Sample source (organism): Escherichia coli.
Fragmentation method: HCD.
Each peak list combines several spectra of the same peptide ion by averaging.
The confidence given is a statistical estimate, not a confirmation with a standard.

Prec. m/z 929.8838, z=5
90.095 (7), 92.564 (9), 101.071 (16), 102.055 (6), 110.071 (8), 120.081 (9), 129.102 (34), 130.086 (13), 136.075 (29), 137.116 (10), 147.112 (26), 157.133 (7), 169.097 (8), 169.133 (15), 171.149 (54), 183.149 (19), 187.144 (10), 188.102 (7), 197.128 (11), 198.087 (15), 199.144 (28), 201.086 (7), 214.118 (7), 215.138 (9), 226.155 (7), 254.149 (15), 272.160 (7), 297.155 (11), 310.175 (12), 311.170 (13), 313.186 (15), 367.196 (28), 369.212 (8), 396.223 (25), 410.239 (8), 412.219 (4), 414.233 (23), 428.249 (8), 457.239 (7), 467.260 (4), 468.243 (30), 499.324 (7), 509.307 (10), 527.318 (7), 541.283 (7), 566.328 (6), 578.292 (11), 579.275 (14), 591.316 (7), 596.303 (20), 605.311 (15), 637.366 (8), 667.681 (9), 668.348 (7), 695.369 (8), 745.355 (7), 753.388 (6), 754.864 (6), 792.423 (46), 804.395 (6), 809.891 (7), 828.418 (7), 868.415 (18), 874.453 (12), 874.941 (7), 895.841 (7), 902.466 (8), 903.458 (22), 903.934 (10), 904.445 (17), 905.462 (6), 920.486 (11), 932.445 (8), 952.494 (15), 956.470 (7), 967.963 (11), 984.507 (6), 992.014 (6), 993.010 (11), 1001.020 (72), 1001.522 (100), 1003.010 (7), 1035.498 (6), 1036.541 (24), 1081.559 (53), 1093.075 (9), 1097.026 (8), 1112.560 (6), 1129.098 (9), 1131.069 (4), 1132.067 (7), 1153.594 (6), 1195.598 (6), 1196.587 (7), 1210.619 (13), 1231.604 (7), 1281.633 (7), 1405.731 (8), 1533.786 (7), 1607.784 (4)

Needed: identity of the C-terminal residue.
K, that is, lysine.

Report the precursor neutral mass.
M = (m/z − 1.00728) × 5 = 4644.383 Da.

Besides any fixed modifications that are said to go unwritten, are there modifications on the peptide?
Modifications to report: none.

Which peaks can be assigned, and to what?
101.071 [imm Q]; 102.055 [imm E]; 110.071 [imm H]; 120.081 [imm F]; 129.102 [y1-H2O+]; 130.086 [y1-NH3+]; 136.075 [imm Y]; 147.112 [y1+]; 169.097 [internal AP]; 169.133 [internal PV-CO]; 171.149 [a2+]; 187.144 [internal TL-CO]; 197.128 [internal PV]; 199.144 [b2+]; 201.086 [internal EA]; 214.118 [internal VN]; 215.138 [internal TL]; 254.149 [internal PGV]; 272.160 [internal TLG]; 310.175 [y2+]; 313.186 [b3+]; 367.196 [y3+]; 396.223 [b4-H2O+]; 414.233 [b4+]; 428.249 [internal VNTL]; 468.243 [y4+]; 499.324 [a5+]; 509.307 [b5-H2O+]; 527.318 [b5+]; 566.328 [b6-H2O+]; 578.292 [y5-H2O+]; 579.275 [y5-NH3+]; 596.303 [y5+]; 637.366 [b7-H2O+]; 667.681 [y18+++]; 695.369 [y6+]; 753.388 [y13++]; 792.423 [y7+]; 874.453 [y15++]; 874.941 [y15++ isotope]; 902.466 [y8-H2O+]; 903.458 [y8-NH3+]; 920.486 [y8+]; 952.494 [y17++]; 992.014 [y18-H2O++]; 1001.020 [y18++]; 1001.522 [y18++ isotope]; 1035.498 [y9+]; 1036.541 [y19++]; 1093.075 [y20++]; 1131.069 [b23++]; 1195.598 [b24++]

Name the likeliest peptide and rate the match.
VVNTLGAPIDGKGPLDHDGFSAVEAIAPGVIERQSVDQPVQTGYK
Probability: 99%
Runners-up: -

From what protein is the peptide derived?
ATP synthase subunit alpha (atpA, P0ABB0), residues 107 to 151.